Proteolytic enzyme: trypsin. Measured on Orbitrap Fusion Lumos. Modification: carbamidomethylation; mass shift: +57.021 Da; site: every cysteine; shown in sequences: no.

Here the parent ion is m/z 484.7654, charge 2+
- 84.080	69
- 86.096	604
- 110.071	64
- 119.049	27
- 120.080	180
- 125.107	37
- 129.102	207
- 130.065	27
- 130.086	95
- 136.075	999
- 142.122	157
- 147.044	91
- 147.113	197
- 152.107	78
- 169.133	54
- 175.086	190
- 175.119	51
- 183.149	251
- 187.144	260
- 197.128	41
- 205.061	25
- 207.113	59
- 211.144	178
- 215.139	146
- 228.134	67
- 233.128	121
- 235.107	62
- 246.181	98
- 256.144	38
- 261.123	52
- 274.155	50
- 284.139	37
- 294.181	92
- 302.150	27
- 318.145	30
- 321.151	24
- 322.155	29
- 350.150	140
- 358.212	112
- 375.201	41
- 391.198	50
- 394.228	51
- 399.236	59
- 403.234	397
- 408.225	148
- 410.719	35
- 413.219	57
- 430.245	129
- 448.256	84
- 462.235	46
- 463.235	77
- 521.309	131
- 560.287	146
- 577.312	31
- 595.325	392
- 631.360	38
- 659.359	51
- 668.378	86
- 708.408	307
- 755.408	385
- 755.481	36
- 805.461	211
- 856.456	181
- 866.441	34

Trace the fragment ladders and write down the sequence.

Since the precursor at m/z 484.7654 has charge 2+, its neutral mass is 967.516 Da.

y ions read from the C-terminal end; the starting point is water plus a proton (19.018):
y1 147.113: +128.095 = K
y2 246.181: +99.068 = V
y(n) 448.256: +202.075 = a gap that could be A + M, or D + S
y(n) 595.325: +147.069 = F
y(n) 708.408: +113.083 = L/I
y(n) 805.461: +97.053 = P
From the last y ion to the whole peptide (MH+): 163.06 = Y

These singly charged ions give only part of the sequence: YPLF<202.075>VK. Read L as L or I.

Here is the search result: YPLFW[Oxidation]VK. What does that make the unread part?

W[Oxidation] accounts for the 202.075 gap (calc. 202.074).
Its calculated mass is 967.517 Da, and the precursor gives 967.516.

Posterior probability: 90%
Fragment assignments:
  136.075 immonium Y
  86.096 immonium L/I
  403.234 y6++
  595.325 y4
  708.408 y5
  183.149 internal-PL-CO
  805.461 y6
  129.102 y1-H2O
  147.113 y1
  120.080 immonium F
  211.144 internal-PL
  560.287 internal-PLFW[Oxidation]
  350.150 internal-FW[Oxidation]
  430.245 y3-H2O
  233.128 a2
  358.212 internal-PLF
  246.181 y2
  130.086 y1-NH3
  448.256 y3
  463.235 internal-LFW[Oxidation]
  84.080 immonium K-NH3
  261.123 b2
  659.359 internal-PLFW[Oxidation]V
  274.155 internal-W[Oxidation]V-CO
  577.312 y4-H2O
  322.155 internal-FW[Oxidation]-CO
  302.150 internal-W[Oxidation]V